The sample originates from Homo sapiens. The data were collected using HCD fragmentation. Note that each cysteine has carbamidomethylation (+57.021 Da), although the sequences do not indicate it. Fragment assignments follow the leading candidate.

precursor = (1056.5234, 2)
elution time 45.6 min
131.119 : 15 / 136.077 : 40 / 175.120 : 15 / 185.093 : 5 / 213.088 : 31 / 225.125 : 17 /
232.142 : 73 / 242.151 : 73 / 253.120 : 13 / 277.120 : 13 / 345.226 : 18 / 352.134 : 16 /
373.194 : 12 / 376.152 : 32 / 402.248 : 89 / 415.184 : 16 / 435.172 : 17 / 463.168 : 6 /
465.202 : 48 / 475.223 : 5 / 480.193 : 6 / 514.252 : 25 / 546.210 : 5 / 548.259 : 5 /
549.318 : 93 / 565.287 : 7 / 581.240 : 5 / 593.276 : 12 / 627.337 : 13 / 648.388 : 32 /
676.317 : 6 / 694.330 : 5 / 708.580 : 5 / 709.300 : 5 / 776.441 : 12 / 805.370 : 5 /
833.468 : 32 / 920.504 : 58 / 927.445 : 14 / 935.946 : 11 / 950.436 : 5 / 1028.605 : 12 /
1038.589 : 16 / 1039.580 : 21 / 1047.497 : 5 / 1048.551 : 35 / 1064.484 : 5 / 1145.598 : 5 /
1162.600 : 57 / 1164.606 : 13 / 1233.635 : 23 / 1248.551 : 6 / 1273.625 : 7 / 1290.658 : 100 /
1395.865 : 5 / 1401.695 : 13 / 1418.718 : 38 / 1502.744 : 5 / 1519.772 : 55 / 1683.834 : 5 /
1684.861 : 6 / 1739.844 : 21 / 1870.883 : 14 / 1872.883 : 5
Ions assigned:
- 175.120: y1 +R
- 232.142: y2 +G
- 345.226: y3 +L
- 402.248: y4 +G
- 549.318: y5 +F
- 648.388: y6 +V
- 776.441: y7 +Q
- 833.468: y8 +G
- 920.504: y9 +S
- 1048.551: y10 +Q
- 1162.600: y11 +N
- 1233.635: y12 +A
- 1290.658: y13 +G
- 1418.718: y14 +Q
- 1519.772: y15 +T
- 1739.844: y17 +GY
- 1870.883: y18 +M
- 935.946: y18++
- 242.151: b2 +LQ
- 373.194: b3 +M
- 593.276: b5 +GY
- 694.330: b6 +T
- 950.436: b9 +QGA
- 1064.484: b10 +N
- 1273.625: y13-NH3
- 1401.695: y14-NH3
- 1502.744: y15-NH3
- 927.445: y18-NH3++
- 225.125: b2-NH3
- 676.317: b6-H2O
- 805.370: b7-NH3
- 1047.497: precursor-H2O++
- 352.134: int(MGY)
- 480.193: int(QMGY)
- 136.077: Y immonium
What it could be:
1. LQMGYTQGANQSGQVFGLGR (99%)
Modifications: none; Chemical formula: C90H142N28O29S; Calculated mass: 2111.0218 Da; Explained intensity: 74%; Bond coverage: 17 of 19; Source protein: Calponin-2 (CNN2, Q99439); Protein positions: 247-266; Taxon: Homo sapiens